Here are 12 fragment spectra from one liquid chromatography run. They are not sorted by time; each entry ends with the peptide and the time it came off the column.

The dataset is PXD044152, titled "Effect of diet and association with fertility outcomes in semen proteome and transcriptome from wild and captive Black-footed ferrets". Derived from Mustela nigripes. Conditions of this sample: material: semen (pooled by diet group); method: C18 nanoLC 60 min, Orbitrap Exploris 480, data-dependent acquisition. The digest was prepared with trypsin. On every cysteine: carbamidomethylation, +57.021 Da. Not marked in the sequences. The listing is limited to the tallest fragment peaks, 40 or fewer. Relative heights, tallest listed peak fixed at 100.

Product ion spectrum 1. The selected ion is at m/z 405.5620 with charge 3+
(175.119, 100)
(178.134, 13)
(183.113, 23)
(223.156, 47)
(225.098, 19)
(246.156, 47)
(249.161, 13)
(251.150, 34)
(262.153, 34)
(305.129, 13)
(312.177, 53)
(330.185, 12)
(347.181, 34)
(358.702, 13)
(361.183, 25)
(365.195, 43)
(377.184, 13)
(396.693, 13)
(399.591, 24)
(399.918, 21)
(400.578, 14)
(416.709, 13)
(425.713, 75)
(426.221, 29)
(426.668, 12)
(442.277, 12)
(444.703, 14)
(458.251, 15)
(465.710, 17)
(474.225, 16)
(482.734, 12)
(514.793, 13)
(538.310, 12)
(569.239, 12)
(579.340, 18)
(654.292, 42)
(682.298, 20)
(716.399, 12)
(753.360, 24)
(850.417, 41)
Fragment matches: 175.119 (y1) | 358.702 (y6++) | 442.277 (y4) | 458.251 (y8++) | 514.793 (y9++) | 579.340 (y5) | 716.399 (y6)
Sequence: SVIAQHHVAPR
Confidence in the match: firm
Other contenders: none
Retention time: 8.8 min

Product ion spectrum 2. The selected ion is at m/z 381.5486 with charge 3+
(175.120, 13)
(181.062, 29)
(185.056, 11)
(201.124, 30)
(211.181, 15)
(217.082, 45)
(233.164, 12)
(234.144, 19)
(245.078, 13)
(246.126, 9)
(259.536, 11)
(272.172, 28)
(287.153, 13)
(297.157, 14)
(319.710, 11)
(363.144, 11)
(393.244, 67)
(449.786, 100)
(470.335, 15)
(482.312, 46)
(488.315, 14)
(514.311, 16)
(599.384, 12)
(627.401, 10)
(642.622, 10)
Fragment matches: 175.120 (y1) | 217.082 (a2) | 245.078 (b2) | 272.172 (y2) | 319.710 (y5++) | 393.244 (y6++) | 449.786 (y7++) | 482.312 (y4) | 514.311 (y8++)
Sequence: DELFRPIPR
Confidence in the match: firm
Other contenders: none
Retention time: 22.1 min

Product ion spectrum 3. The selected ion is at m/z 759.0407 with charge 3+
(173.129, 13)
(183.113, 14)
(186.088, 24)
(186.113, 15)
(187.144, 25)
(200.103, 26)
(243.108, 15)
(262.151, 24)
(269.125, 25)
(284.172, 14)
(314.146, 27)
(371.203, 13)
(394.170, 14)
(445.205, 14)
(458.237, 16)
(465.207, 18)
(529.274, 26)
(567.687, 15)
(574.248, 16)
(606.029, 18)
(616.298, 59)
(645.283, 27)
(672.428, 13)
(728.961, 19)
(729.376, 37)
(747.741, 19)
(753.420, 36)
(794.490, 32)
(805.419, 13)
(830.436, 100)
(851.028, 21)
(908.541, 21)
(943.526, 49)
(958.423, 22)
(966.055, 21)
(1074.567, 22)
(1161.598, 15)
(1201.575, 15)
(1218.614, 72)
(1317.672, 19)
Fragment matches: 186.088 (int. AN) | 200.103 (b3) | 243.108 (int. GAN) | 284.172 (y2) | 314.146 (b4) | 371.203 (y3) | 394.170 (b5-NH3) | 445.205 (int. PAFE) | 458.237 (y4) | 465.207 (b6-NH3) | 529.274 (y5) | 574.248 (int. PAFEE) | 616.298 (y6) | 645.283 (int. PAFEEA) | 830.436 (y8) | 943.526 (y9) | 958.423 (b10) | 1074.567 (y10) | 1161.598 (y11) | 1201.575 (y12-NH3) | 1218.614 (y12) | 1317.672 (y13)
Sequence: AGANPAFEEAVGSMITLSASSHK
Confidence in the match: firm
Other contenders: none
Retention time: 42.1 min

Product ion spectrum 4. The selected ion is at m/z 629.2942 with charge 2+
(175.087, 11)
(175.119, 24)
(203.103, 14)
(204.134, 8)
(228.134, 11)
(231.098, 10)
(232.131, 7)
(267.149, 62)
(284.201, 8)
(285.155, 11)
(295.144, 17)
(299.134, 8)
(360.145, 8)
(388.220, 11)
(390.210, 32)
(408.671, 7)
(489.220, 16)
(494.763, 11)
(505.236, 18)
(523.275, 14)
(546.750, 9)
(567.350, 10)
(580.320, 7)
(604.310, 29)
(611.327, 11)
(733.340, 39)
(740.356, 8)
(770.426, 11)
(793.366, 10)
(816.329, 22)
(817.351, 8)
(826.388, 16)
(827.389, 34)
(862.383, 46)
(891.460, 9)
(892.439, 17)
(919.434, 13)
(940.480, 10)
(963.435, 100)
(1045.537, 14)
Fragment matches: 175.119 (y1) | 203.103 (int. TE-CO) | 231.098 (int. TE) | 267.149 (a2) | 295.144 (b2) | 390.210 (y3) | 505.236 (y4) | 546.750 (y9-H2O++) | 604.310 (y5) | 733.340 (y6) | 862.383 (y7) | 963.435 (y8)
Sequence: FFTEEVDSQR
Confidence in the match: good
Other contenders: none
Retention time: 19.0 min

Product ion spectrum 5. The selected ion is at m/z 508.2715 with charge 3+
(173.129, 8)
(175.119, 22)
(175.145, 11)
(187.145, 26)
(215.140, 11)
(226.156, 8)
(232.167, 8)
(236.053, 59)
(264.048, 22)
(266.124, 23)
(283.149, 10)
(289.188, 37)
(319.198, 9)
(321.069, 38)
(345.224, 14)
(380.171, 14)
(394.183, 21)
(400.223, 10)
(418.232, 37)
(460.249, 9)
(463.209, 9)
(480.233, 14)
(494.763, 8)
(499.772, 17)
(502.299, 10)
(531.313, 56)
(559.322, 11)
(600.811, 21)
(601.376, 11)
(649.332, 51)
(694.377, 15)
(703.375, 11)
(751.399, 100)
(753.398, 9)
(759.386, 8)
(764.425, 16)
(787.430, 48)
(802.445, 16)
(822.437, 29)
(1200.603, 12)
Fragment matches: 175.119 (y1) | 226.156 (b2) | 494.763 (y8++) | 502.299 (y4) | 600.811 (y10++) | 601.376 (y5) | 649.332 (y11++) | 759.386 (b7) | 764.425 (y6) | 1200.603 (y10)
Sequence: KPPPDSHYVEVVR
Confidence in the match: firm
Other contenders: none
Retention time: 10.9 min

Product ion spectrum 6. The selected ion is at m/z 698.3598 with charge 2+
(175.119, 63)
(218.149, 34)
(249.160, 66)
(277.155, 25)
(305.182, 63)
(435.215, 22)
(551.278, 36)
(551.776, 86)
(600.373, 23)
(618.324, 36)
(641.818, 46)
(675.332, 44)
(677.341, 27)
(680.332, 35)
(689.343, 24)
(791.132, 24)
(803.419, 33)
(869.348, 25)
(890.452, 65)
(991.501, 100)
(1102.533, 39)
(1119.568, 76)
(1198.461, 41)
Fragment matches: 175.119 (y1) | 249.160 (a2) | 277.155 (b2) | 551.278 (y9-H2O++) | 551.776 (y9-NH3++) | 641.818 (y10++) | 675.332 (y5) | 803.419 (y6) | 890.452 (y7) | 991.501 (y8) | 1102.533 (y9-NH3) | 1119.568 (y9)
Sequence: LYQTSKEELER
Confidence in the match: firm
Other contenders: none
Retention time: 10.2 min

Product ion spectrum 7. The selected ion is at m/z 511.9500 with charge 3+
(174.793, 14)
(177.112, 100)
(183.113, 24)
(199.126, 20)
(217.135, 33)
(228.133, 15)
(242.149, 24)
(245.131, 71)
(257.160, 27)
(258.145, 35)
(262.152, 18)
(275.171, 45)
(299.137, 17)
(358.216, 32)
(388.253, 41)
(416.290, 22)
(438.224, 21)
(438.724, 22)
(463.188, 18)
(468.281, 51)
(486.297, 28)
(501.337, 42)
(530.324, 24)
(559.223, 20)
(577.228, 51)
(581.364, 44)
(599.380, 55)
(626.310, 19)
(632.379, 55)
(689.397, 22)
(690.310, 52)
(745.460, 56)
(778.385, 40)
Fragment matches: 257.160 (y2-H2O) | 258.145 (y2-NH3) | 275.171 (y2) | 358.216 (int. LML) | 388.253 (y3) | 463.188 (b4) | 501.337 (y4) | 559.223 (b5-H2O) | 577.228 (b5) | 626.310 (b6-CH4SO) | 632.379 (y5) | 690.310 (b6) | 745.460 (y6)
Sequence: LDM[+15.9949]SNIVLMLIQK
Confidence in the match: firm
Other contenders: none
Retention time: 45.9 min

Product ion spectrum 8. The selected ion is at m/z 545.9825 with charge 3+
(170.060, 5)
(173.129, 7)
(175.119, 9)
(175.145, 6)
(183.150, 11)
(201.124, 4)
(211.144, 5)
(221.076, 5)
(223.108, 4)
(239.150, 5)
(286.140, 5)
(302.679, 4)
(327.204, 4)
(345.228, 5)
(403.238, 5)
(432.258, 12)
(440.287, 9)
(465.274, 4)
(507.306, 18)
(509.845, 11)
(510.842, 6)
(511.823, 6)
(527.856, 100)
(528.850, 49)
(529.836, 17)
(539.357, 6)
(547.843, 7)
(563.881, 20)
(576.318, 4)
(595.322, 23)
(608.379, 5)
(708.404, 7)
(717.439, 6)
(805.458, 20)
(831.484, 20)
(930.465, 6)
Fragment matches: 175.119 (y1) | 239.150 (b2-NH3) | 302.679 (b6++) | 403.238 (y7++) | 432.258 (y4) | 507.306 (b5) | 576.318 (int. PPGPLN) | 595.322 (y5) | 708.404 (y6) | 717.439 (b7) | 805.458 (y7) | 831.484 (b8)
Sequence: VRPPGPLNPLYGTVR
Confidence in the match: firm
Other contenders: none
Retention time: 26.9 min

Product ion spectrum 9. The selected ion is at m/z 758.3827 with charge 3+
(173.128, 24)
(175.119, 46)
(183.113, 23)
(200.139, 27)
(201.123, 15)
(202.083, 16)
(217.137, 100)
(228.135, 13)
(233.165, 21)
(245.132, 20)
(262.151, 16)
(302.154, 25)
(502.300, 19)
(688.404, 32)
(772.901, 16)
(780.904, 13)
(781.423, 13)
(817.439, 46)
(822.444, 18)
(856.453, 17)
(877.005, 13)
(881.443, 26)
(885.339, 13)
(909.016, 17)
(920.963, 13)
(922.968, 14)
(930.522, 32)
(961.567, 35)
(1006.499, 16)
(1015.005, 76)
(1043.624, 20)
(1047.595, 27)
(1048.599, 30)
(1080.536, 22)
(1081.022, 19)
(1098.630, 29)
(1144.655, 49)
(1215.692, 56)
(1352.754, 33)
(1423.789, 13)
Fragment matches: 175.119 (y1) | 202.083 (int. NS) | 217.137 (a2) | 245.132 (b2) | 302.154 (b3) | 502.300 (y4) | 688.404 (y6) | 817.439 (y7) | 856.453 (y16++) | 920.963 (y17++) | 930.522 (y8) | 1006.499 (y19-NH3++) | 1015.005 (y19++) | 1043.624 (y9) | 1080.536 (y20++) | 1144.655 (y10) | 1215.692 (y11) | 1352.754 (y12) | 1423.789 (y13)
Sequence: LMGMENSSAHATLIESVLVDR
Confidence in the match: firm
Other contenders: none
Retention time: 40.7 min

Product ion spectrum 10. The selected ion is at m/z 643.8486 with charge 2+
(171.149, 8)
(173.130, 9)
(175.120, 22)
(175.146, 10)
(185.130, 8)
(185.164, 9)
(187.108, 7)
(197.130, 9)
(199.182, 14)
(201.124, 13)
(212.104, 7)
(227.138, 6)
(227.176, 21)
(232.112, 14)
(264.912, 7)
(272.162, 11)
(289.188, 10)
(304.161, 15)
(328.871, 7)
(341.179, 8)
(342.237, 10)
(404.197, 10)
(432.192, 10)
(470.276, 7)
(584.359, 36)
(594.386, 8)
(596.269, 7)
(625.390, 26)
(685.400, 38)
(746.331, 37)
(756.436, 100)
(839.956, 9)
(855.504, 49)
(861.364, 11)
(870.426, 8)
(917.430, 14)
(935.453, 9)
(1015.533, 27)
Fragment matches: 175.120 (y1) | 272.162 (b3) | 404.197 (a4) | 432.192 (b4) | 470.276 (y4-NH3) | 584.359 (y5) | 685.400 (y6) | 756.436 (y7) | 855.504 (y8) | 1015.533 (y9)
Sequence: TGLCVATPAQIR
Confidence in the match: firm
Other contenders: none
Retention time: 23.4 min

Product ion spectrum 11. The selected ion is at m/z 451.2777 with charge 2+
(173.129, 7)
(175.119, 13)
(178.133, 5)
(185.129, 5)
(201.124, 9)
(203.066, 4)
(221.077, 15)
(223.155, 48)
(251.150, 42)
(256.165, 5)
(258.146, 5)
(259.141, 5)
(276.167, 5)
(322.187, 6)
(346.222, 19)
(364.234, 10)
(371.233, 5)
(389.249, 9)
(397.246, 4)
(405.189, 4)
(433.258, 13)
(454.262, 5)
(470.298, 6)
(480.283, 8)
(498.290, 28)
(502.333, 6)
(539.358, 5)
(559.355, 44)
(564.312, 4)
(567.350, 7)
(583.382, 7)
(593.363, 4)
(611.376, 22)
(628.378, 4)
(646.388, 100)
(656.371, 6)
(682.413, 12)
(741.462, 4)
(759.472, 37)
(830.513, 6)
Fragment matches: 173.129 (int. LS-CO) | 175.119 (y1) | 185.129 (int. AL) | 201.124 (int. LS) | 256.165 (b3) | 258.146 (int. LSG) | 259.141 (y2-NH3) | 276.167 (y2) | 389.249 (y3) | 502.333 (y4) | 559.355 (y5) | 628.378 (y6-H2O) | 646.388 (y6) | 741.462 (y7-H2O) | 759.472 (y7) | 830.513 (y8)
Sequence: AALSGLLTR
Confidence in the match: firm
Other contenders: none
Retention time: 25.9 min

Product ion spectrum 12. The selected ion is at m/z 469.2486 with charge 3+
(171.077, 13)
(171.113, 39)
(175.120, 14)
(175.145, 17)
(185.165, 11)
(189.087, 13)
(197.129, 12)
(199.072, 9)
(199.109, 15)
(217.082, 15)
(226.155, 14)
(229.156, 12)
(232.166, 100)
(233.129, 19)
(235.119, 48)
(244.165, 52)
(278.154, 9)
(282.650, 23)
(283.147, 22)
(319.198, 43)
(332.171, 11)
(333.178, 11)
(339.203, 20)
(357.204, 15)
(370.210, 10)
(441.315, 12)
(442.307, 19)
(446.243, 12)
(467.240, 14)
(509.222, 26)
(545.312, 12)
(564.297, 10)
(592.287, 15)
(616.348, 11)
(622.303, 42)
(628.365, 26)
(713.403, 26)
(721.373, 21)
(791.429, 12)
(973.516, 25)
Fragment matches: 171.113 (a2) | 199.109 (b2) | 226.155 (y2-H2O) | 244.165 (y2) | 332.171 (int. PPH) | 339.203 (int. PAVA) | 357.204 (y7++) | 446.243 (y4) | 545.312 (y5) | 592.287 (int. PPHPY) | 616.348 (y6) | 713.403 (y7) | 973.516 (y9)
Sequence: TPPHPYPAVAMPK
Confidence in the match: firm
Other contenders: none
Retention time: 17.6 min